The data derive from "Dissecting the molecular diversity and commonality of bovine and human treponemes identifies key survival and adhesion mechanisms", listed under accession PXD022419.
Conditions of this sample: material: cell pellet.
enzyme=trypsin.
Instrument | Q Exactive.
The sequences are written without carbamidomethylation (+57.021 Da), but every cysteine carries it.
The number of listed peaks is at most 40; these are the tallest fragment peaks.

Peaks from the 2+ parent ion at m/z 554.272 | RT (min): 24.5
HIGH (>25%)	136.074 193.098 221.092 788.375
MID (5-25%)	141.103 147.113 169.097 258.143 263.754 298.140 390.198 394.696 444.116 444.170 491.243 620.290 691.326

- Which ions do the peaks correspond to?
  m/z 147.113: y1 +K
m/z 390.198: y3 +NE
m/z 491.243: y4 +T
m/z 620.290: y5 +E
m/z 691.326: y6 +A
m/z 788.375: y7 +P
m/z 394.696: y7²⁺
m/z 221.092: b2 +GY
m/z 258.143: y2-H2O
m/z 193.098: a2
m/z 141.103: PA-CO internal
m/z 169.097: PA internal
m/z 298.140: PAE internal
m/z 136.074: Y immonium

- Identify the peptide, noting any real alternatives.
    GYVPAETNEK | 99%

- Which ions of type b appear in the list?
  b2.

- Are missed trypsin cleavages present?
  No.